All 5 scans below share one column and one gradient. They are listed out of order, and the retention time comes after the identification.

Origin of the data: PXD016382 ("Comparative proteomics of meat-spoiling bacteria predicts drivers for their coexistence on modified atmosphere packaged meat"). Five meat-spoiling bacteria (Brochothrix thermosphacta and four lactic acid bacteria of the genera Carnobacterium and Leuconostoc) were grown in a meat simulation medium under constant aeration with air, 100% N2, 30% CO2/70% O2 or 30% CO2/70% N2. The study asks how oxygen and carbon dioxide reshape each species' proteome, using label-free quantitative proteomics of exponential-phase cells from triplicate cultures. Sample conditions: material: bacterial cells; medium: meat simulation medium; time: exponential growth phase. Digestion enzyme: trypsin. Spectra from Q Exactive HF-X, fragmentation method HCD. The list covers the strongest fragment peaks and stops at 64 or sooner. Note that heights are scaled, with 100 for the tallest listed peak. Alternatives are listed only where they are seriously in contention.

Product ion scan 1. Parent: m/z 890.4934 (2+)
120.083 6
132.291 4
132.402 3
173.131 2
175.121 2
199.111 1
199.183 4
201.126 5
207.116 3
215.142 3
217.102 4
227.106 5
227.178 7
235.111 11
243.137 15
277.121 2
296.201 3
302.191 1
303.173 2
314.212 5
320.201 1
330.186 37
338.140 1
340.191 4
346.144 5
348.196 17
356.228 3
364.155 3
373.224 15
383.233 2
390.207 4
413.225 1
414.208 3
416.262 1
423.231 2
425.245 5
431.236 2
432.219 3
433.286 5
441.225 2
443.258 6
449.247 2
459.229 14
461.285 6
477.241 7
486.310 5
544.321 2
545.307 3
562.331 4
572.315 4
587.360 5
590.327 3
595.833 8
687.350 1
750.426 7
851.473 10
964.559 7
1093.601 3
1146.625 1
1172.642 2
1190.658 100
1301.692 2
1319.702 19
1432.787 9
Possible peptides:
1. FSILEPELTYTLPTR, near certain
Labelled peaks:
120.083 6 <imm. F>
132.291 4 <?>
132.402 3 <?>
173.131 2 <int SI-CO>
175.121 2 <y1+>
199.111 1 <int PT>
199.183 4 <int IL-CO>
201.126 5 <int SI>
207.116 3 <a2+>
215.142 3 <int LT>
217.102 4 <b2-H2O+>
227.106 5 <int EP>
227.178 7 <int IL>
235.111 11 <b2+>
243.137 15 <int LE>
277.121 2 <?>
296.201 3 <int SIL-H2O>
302.191 1 <?>
303.173 2 <?>
314.212 5 <int SIL>
320.201 1 <a3+>
330.186 37 <b3-H2O+>
338.140 1 <?>
340.191 4 <int LEP>
346.144 5 <?>
348.196 17 <b3+>
356.228 3 <?>
364.155 3 <?>
373.224 15 <y3+>
383.233 2 <?>
390.207 4 <?>
413.225 1 <?>
414.208 3 <?>
416.262 1 <?>
423.231 2 <?>
425.245 5 <?>
431.236 2 <?>
432.219 3 <?>
433.286 5 <a4+>
441.225 2 <?>
443.258 6 <int SILE>
449.247 2 <?>
459.229 14 <?>
461.285 6 <b4+>
477.241 7 <?>
486.310 5 <y4+>
544.321 2 <?>
545.307 3 <?>
562.331 4 <a5+>
572.315 4 <b5-H2O+>
587.360 5 <y5+>
590.327 3 <b5+>
595.833 8 <y10++>
687.350 1 <?>
750.426 7 <y6+>
851.473 10 <y7+>
964.559 7 <y8+>
1093.601 3 <y9+>
1146.625 1 <?>
1172.642 2 <y10-H2O+>
1190.658 100 <y10+>
1301.692 2 <y11-H2O+>
1319.702 19 <y11+>
1432.787 9 <y12+>
Elution time: 60.4 minutes

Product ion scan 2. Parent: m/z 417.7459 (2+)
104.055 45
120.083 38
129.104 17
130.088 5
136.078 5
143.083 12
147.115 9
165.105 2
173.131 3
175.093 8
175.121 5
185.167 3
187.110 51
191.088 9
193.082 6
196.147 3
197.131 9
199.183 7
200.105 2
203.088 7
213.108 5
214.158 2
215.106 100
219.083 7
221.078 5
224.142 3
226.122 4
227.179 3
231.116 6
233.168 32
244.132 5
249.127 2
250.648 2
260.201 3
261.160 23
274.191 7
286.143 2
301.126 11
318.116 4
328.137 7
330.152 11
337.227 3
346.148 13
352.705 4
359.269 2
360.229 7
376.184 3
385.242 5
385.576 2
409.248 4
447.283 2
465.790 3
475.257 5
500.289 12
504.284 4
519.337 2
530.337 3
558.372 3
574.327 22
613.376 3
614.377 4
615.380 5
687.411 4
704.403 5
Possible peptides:
1. FIVDVNK, near certain
Labelled peaks:
104.055 45 <?>
120.083 38 <imm. F>
129.104 17 <y1-H2O+>
130.088 5 <y1-NH3+>
136.078 5 <?>
143.083 12 <?>
147.115 9 <y1+>
165.105 2 <?>
173.131 3 <?>
175.093 8 <?>
175.121 5 <?>
185.167 3 <?>
187.110 51 <?>
191.088 9 <?>
193.082 6 <?>
196.147 3 <?>
197.131 9 <?>
199.183 7 <?>
200.105 2 <?>
203.088 7 <?>
213.108 5 <?>
214.158 2 <?>
215.106 100 <?>
219.083 7 <?>
221.078 5 <?>
224.142 3 <?>
226.122 4 <?>
227.179 3 <?>
231.116 6 <?>
233.168 32 <a2+>
244.132 5 <y2-NH3+>
249.127 2 <?>
250.648 2 <?>
260.201 3 <?>
261.160 23 <b2+>
274.191 7 <?>
286.143 2 <?>
301.126 11 <?>
318.116 4 <?>
328.137 7 <?>
330.152 11 <?>
337.227 3 <?>
346.148 13 <?>
352.705 4 <?>
359.269 2 <?>
360.229 7 <b3+>
376.184 3 <?>
385.242 5 <?>
385.576 2 <?>
409.248 4 <?>
447.283 2 <?>
465.790 3 <?>
475.257 5 <b4+>
500.289 12 <?>
504.284 4 <?>
519.337 2 <?>
530.337 3 <?>
558.372 3 <?>
574.327 22 <b5+>
613.376 3 <?>
614.377 4 <?>
615.380 5 <?>
687.411 4 <y6+>
704.403 5 <?>
Elution time: 40.3 minutes

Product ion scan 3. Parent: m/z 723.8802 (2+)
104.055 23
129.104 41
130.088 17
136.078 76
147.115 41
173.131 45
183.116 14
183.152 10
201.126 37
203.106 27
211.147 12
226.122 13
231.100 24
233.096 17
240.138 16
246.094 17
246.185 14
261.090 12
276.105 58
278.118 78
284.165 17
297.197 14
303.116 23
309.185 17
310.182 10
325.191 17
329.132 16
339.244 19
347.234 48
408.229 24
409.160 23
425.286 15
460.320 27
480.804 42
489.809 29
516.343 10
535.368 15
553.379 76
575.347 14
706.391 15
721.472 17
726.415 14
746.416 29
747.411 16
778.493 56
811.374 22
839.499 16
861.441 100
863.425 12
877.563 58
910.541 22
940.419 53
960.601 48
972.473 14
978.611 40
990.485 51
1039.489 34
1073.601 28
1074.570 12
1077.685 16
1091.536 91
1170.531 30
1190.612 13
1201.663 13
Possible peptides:
1. MNGAYALTTTYIK, near certain
Labelled peaks:
104.055 23 <imm. M>
129.104 41 <y1-H2O+>
130.088 17 <y1-NH3+>
136.078 76 <imm. Y>
147.115 41 <y1+>
173.131 45 <?>
183.116 14 <?>
183.152 10 <?>
201.126 37 <?>
203.106 27 <?>
211.147 12 <?>
226.122 13 <?>
231.100 24 <?>
233.096 17 <?>
240.138 16 <?>
246.094 17 <b2+>
246.185 14 <?>
261.090 12 <?>
276.105 58 <?>
278.118 78 <?>
284.165 17 <?>
297.197 14 <?>
303.116 23 <b3+>
309.185 17 <?>
310.182 10 <?>
325.191 17 <?>
329.132 16 <?>
339.244 19 <?>
347.234 48 <?>
408.229 24 <?>
409.160 23 <?>
425.286 15 <?>
460.320 27 <?>
480.804 42 <?>
489.809 29 <?>
516.343 10 <?>
535.368 15 <?>
553.379 76 <?>
575.347 14 <?>
706.391 15 <?>
721.472 17 <?>
726.415 14 <y6+>
746.416 29 <?>
747.411 16 <?>
778.493 56 <?>
811.374 22 <?>
839.499 16 <y7+>
861.441 100 <?>
863.425 12 <?>
877.563 58 <?>
910.541 22 <y8+>
940.419 53 <?>
960.601 48 <?>
972.473 14 <?>
978.611 40 <?>
990.485 51 <?>
1039.489 34 <?>
1073.601 28 <y9+>
1074.570 12 <?>
1077.685 16 <?>
1091.536 91 <?>
1170.531 30 <b11-NH3+>
1190.612 13 <?>
1201.663 13 <y11+>
Elution time: 48.3 minutes

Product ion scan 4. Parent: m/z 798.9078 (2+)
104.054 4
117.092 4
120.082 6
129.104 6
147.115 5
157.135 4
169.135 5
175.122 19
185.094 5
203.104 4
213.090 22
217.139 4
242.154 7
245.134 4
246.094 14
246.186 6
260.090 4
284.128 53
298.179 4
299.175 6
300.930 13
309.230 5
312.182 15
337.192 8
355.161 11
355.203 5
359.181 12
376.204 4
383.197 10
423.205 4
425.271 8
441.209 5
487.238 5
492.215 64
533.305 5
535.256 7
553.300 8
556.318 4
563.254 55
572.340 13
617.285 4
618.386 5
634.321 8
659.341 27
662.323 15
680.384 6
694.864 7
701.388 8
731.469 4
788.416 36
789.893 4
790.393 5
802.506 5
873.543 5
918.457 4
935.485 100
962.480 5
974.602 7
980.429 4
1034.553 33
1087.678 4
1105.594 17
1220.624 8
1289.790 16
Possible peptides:
1. [Gln->pyro-Glu]-QPAPDAVFSEFLHR, near certain
Labelled peaks:
104.054 4 <?>
117.092 4 <?>
120.082 6 <imm. F>
129.104 6 <?>
147.115 5 <?>
157.135 4 <?>
169.135 5 <?>
175.122 19 <y1+>
185.094 5 <int PD-CO>
203.104 4 <?>
213.090 22 <int PD>
217.139 4 <?>
242.154 7 <?>
245.134 4 <?>
246.094 14 <?>
246.186 6 <?>
260.090 4 <?>
284.128 53 <int APD>
298.179 4 <?>
299.175 6 <?>
300.930 13 <?>
309.230 5 <?>
312.182 15 <y2+>
337.192 8 <?>
355.161 11 <?>
355.203 5 <?>
359.181 12 <b4-H2O+>
376.204 4 <?>
383.197 10 <int PDAV>
423.205 4 <?>
425.271 8 <y3+>
441.209 5 <?>
487.238 5 <?>
492.215 64 <b5+>
533.305 5 <?>
535.256 7 <a6+>
553.300 8 <y9++>
556.318 4 <?>
563.254 55 <b6+>
572.340 13 <y4+>
617.285 4 <?>
618.386 5 <?>
634.321 8 <?>
659.341 27 <y11++>
662.323 15 <b7+>
680.384 6 <?>
694.864 7 <y12++>
701.388 8 <y5+>
731.469 4 <?>
788.416 36 <y6+>
789.893 4 <prec-H2O++>
790.393 5 <prec-NH3++>
802.506 5 <?>
873.543 5 <?>
918.457 4 <y7-NH3+>
935.485 100 <y7+>
962.480 5 <?>
974.602 7 <?>
980.429 4 <?>
1034.553 33 <y8+>
1087.678 4 <?>
1105.594 17 <y9+>
1220.624 8 <y10+>
1289.790 16 <?>
Elution time: 61.9 minutes

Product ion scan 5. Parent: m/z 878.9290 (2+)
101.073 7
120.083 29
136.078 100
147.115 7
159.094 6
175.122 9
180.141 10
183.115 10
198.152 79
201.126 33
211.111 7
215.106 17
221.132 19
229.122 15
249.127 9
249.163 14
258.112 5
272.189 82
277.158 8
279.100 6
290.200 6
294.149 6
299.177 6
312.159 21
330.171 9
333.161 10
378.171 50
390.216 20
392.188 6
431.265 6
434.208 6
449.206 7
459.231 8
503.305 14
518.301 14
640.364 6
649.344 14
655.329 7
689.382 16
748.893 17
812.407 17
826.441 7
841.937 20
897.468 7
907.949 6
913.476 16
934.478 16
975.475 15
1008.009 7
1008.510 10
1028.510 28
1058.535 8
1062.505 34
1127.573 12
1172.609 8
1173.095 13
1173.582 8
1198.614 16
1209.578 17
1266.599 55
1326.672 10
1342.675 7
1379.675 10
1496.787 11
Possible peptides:
1. VDYLGFSYYMSNAVK, near certain
Labelled peaks:
101.073 7 <?>
120.083 29 <imm. F>
136.078 100 <imm. Y>
147.115 7 <y1+>
159.094 6 <?>
175.122 9 <?>
180.141 10 <?>
183.115 10 <?>
198.152 79 <?>
201.126 33 <?>
211.111 7 <?>
215.106 17 <b2+>
221.132 19 <?>
229.122 15 <?>
249.127 9 <?>
249.163 14 <?>
258.112 5 <?>
272.189 82 <?>
277.158 8 <?>
279.100 6 <?>
290.200 6 <?>
294.149 6 <?>
299.177 6 <?>
312.159 21 <?>
330.171 9 <?>
333.161 10 <?>
378.171 50 <b3+>
390.216 20 <?>
392.188 6 <int DYL>
431.265 6 <y4+>
434.208 6 <?>
449.206 7 <int DYLG>
459.231 8 <?>
503.305 14 <?>
518.301 14 <y5+>
640.364 6 <?>
649.344 14 <y6+>
655.329 7 <?>
689.382 16 <?>
748.893 17 <?>
812.407 17 <y7+>
826.441 7 <?>
841.937 20 <?>
897.468 7 <?>
907.949 6 <?>
913.476 16 <?>
934.478 16 <?>
975.475 15 <y8+>
1008.009 7 <?>
1008.510 10 <?>
1028.510 28 <?>
1058.535 8 <?>
1062.505 34 <y9+>
1127.573 12 <?>
1172.609 8 <?>
1173.095 13 <?>
1173.582 8 <?>
1198.614 16 <?>
1209.578 17 <y10+>
1266.599 55 <y11+>
1326.672 10 <?>
1342.675 7 <?>
1379.675 10 <y12+>
1496.787 11 <?>
Elution time: 58.3 minutes